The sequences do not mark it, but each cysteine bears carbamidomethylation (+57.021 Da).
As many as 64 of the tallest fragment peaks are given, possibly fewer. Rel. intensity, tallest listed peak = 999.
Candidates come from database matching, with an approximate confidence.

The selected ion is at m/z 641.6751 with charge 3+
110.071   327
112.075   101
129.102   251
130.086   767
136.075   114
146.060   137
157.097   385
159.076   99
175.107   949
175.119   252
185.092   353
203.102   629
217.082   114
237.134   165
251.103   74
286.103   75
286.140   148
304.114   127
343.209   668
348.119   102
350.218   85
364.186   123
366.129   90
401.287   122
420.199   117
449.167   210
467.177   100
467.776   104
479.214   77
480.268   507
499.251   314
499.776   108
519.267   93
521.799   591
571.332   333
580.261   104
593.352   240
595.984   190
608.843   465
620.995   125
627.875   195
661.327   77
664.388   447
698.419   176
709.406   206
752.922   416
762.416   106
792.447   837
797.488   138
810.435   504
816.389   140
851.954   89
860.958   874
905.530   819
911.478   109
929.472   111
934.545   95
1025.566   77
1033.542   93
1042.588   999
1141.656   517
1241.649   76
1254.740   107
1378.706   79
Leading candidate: TTTDSYIVHLQAIHPAR
Probability: 99%
Modifications: none
Calculated monoisotopic mass: 1922.0010 Da
Intensity explained: 72%
Cleavages seen: 15 of 16
Observed mass: 1922.003 Da
Assigned peaks:
m/z 1042.59: y9
m/z 175.11: a2
m/z 860.96: y15²⁺
m/z 792.45: y7
m/z 905.53: y8
m/z 343.21: y3
m/z 203.10: b2
m/z 521.80: y9²⁺
m/z 1141.66: y10
m/z 480.27: y4
m/z 810.44: y14²⁺
m/z 664.39: y6
m/z 752.92: y13²⁺
m/z 185.09: b2-H2O
m/z 571.33: y10²⁺
m/z 110.07: imm H
m/z 175.12: y1
m/z 593.35: y5
m/z 709.41: y12²⁺
m/z 627.88: y11²⁺
m/z 237.13: int(VH)
m/z 286.14: b3-H2O
m/z 304.11: int(TDS)
m/z 364.19: int(SYI)
m/z 217.08: int(TD)
m/z 136.08: imm Y
m/z 911.48: y16²⁺
m/z 1254.74: y11
m/z 348.12: int(DSY-H2O)
m/z 467.18: int(TDSY)
m/z 366.13: int(DSY)
m/z 851.95: y15-H2O²⁺
m/z 350.22: int(IVH)
m/z 1025.57: y9-NH3
m/z 479.21: int(DSYI)
m/z 286.10: int(TDS-H2O)
m/z 251.10: int(SY)
Probable co-eluting peptide: GPGAHVVM(ox)DILR/2 at m/z 640.84, with y3 401.29, b5 420.20, b6 519.27, y6 762.42

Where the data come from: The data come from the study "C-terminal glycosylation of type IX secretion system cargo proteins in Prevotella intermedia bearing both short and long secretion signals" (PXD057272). Sample source (organism): Prevotella intermedia ATCC 25611 = DSM 20706. Recorded for this sample: strain: ATCC 25611; medium: brain-heart infusion and tryptic soy broth with hemin, vitamin K and cysteine; time: 24 h growth. The proteins had been digested by trypsin. Data were collected on Orbitrap Fusion Lumos.